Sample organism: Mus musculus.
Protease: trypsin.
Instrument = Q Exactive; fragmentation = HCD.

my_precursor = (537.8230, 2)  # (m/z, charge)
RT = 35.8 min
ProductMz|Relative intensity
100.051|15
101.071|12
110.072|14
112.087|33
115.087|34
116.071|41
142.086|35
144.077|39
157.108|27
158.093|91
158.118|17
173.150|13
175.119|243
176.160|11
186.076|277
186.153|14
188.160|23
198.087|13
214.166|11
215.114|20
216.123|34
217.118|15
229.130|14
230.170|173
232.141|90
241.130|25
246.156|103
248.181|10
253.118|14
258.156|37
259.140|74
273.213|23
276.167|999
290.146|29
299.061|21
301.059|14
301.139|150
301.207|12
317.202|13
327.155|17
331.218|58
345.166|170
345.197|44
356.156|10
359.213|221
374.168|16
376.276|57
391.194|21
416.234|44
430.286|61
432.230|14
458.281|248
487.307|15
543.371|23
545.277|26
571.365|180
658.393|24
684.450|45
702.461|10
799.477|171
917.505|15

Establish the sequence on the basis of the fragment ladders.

The precursor ion (m/z 537.8230, charge 2+) has a neutral mass of 1073.631 Da.

The y series goes from the C-terminus, and its starting value is water plus a proton (19.018):
y1 175.119: +156.101 = R
y2 276.167: +101.048 = T
y3 391.194: +115.027 = a mass that would fit D
From the last y ion to the intact peptide (MH+): 683.44 = a gap, left open

Series: b; read from: N-terminus; start: a proton (1.007):
b1 359.213: +358.206 = E with the terminal +229.16
b2 458.281: +99.068 = V
b3 571.365: +113.084 = L/I
b4 684.450: +113.085 = L/I
b5 799.477: +115.027 = a mass that would fit D
Going from the last b ion to the whole peptide (MH+ minus water): 257.15 = a gap that may be R + T (this step gives no order)

From these steps alone: [TMT6plex]-EVLL(115.027 Da)TR. Mass does not tell L from I, so L stands for either.

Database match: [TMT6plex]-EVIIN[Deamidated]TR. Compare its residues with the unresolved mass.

- N[Deamidated]: calculated 115.027, observed 115.027
Whole peptide: calculated 1073.628 Da, measured 1073.631.

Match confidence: 99%
Annotation:
- 112.087: immonium R-NH3
- 157.108: y1-H2O
- 158.093: y1-NH3
- 175.119: y1
- 230.170: cleaved tag
- 258.156: y2-H2O
- 259.140: y2-NH3
- 276.167: y2
- 331.218: a1
- 359.213: b1
- 374.168: y3-NH3
- 391.194: y3
- 430.286: a2
- 458.281: b2
- 543.371: a3
- 571.365: b3
- 684.450: b4
- 799.477: b5